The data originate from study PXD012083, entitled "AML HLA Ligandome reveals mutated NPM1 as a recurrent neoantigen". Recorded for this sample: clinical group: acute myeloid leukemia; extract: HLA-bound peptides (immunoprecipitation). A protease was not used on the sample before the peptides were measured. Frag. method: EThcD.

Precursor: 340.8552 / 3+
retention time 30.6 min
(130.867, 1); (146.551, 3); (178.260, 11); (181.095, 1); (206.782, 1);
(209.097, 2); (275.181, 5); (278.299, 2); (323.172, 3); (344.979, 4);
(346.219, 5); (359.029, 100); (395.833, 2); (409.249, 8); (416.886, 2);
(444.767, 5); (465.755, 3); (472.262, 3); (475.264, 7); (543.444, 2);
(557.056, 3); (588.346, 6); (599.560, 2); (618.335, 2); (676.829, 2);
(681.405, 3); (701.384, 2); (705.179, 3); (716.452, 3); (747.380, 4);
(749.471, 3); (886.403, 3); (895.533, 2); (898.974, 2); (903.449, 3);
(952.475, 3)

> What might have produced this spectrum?
TRAELKTAM - 99%

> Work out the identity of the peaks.
- 409.249: c7²⁺
- 475.264: c4
- 588.346: c5
- 346.219: c3
- 444.767: c8²⁺
- 275.181: c2
- 747.380: z7
- 681.405: b6-H2O
- 716.452: c6